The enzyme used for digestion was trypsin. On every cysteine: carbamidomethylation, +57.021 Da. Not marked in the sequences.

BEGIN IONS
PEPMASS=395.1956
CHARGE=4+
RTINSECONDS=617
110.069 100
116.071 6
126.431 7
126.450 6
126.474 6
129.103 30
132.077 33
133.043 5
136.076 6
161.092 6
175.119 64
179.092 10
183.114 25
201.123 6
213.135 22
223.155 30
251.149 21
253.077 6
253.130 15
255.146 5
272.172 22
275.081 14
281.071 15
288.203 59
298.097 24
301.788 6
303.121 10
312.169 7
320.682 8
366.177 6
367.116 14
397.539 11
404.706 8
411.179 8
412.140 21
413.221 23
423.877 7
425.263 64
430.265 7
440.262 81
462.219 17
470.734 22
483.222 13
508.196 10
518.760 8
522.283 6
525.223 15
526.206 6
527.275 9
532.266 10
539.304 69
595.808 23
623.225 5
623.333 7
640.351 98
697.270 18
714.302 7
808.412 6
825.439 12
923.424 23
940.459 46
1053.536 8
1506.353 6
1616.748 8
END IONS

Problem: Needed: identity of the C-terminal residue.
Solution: Arginine [R].

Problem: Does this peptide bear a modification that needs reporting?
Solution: Negative.

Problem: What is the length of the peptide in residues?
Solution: 13 residues in total.

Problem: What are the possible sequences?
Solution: LNCHIDGQTNHLR (99%)

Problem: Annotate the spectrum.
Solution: [(175.119, "y1 +R"), (288.203, "y2 +L"), (425.263, "y3 +H"), (213.135, "y3(2+)"), (539.304, "y4 +N"), (640.351, "y5 +T"), (320.682, "y5(2+)"), (825.439, "y7 +GQ"), (413.221, "y7(2+)"), (940.459, "y8 +D"), (470.734, "y8(2+)"), (1053.536, "y9 +I"), (527.275, "y9(2+)"), (595.808, "y10(2+) +H"), (397.539, "y10(3+)"), (525.223, "b4"), (522.283, "y4-17"), (623.333, "y5-17"), (312.169, "y5-17(2+)"), (808.412, "y7-17"), (404.706, "y7-17(2+)"), (923.424, "y8-17"), (462.219, "y8-17(2+)"), (518.760, "y9-17(2+)"), (508.196, "b4-17"), (223.155, "int. HI-28"), (251.149, "int. HI"), (275.081, "int. NC"), (298.097, "int. CH"), (366.177, "int. HID"), (411.179, "int. CHI"), (412.140, "int. NCH"), (526.206, "int. CHID"), (110.069, "imm. H"), (133.043, "imm. C(cam)")]